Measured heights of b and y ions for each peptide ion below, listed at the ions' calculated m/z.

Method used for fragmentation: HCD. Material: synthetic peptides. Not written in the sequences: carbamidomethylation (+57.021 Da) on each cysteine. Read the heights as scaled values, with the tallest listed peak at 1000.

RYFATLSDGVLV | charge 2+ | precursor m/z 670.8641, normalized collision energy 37
1011.489: 1000 <b9>
231.170: 607 <y2>
954.468: 409 <b8>
1110.558: 381 <b10>
639.325: 221 <b5>
752.409: 173 <b6>
538.277: 96 <b4>
839.441: 70 <b7>
118.086: 67 <y1>
420.224: 41 <b7^2>
320.172: 38 <b2>
506.248: 35 <b9^2>
467.240: 30 <b3>
1223.642: 28 <b11>
376.708: 18 <b6^2>
1021.556: 6 <y10>

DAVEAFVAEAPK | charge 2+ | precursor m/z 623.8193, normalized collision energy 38
187.071: 1000 <b2>
244.166: 938 <y2>
315.203: 465 <y3>
286.140: 337 <b3>
515.282: 267 <y5>
832.456: 195 <y8>
961.499: 171 <y9>
614.351: 163 <y6>
761.419: 158 <y7>
444.245: 134 <y4>
147.113: 115 <y1>
415.182: 87 <b4>
486.219: 38 <b5>
1060.567: 22 <y10>
633.288: 11 <b6>
381.213: 5 <y7^2>
307.679: 4 <y6^2>
732.356: 2 <b7>

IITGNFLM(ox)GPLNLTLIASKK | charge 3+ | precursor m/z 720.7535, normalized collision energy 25
967.543: 1000 <y18^2>
227.175: 267 <b2>
917.019: 155 <y17^2>
757.952: 126 <y14^2>
701.410: 84 <y13^2>
888.508: 61 <y16^2>
831.487: 56 <y15^2>
627.893: 55 <y12^2>
328.223: 45 <b3>
646.356: 39 <b6>
433.277: 34 <y4>
760.493: 32 <y7>
546.361: 25 <y5>
1254.778: 24 <y12>
147.113: 21 <y1>
759.440: 19 <b7>
659.445: 16 <y6>
362.240: 15 <y3>
1401.813: 14 <y13>
906.475: 10 <b8>
499.287: 10 <b5>
494.314: 9 <y9^2>
385.245: 9 <b4>
275.208: 8 <y2>

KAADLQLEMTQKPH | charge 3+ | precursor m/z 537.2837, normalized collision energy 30
156.077: 1000 <y1>
741.371: 907 <y6>
741.375: 907 <y13^2>
610.331: 851 <y5>
627.346: 783 <b6>
253.130: 502 <y2>
499.287: 371 <b5>
870.414: 371 <y7>
869.473: 361 <b8>
740.430: 357 <b7>
371.189: 293 <y6^2>
314.177: 258 <b6^2>
381.224: 248 <y3>
509.283: 242 <y4>
492.253: 241 <y8^2>
386.203: 207 <b4>
305.669: 200 <y5^2>
983.498: 178 <y8>
705.856: 174 <y12^2>
670.337: 131 <y11^2>
435.711: 116 <y7^2>
370.719: 79 <b7^2>
727.887: 74 <b13^2>
435.240: 72 <b8^2>
200.139: 60 <b2>
612.824: 57 <y10^2>
1000.513: 48 <b9>
551.284: 44 <b10^2>
556.282: 28 <y9^2>
271.176: 24 <b3>
255.145: 20 <y4^2>